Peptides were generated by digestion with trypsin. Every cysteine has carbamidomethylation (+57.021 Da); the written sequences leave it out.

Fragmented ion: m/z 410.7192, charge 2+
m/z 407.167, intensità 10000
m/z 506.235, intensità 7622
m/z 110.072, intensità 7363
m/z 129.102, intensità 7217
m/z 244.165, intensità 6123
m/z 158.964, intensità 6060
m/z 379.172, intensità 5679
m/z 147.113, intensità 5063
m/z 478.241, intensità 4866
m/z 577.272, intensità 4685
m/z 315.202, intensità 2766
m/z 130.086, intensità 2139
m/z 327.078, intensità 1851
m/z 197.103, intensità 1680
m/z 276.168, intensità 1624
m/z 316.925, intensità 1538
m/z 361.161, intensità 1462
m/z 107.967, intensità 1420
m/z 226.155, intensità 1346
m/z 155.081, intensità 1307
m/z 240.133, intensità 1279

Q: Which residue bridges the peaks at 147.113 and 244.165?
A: A residue mass of 97.053, that of proline (P), matches the observed gap of 97.052.

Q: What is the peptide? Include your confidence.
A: (-17.03)-QASHVAPK, secure

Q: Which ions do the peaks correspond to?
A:
  110.072 immonium H
  129.102 y1-H2O
  130.086 y1-NH3
  147.113 y1
  155.081 a2
  226.155 y2-H2O
  244.165 y2
  276.168 y5²⁺
  315.202 y3
  379.172 a4
  407.167 b4
  478.241 a5
  506.235 b5
  577.272 b6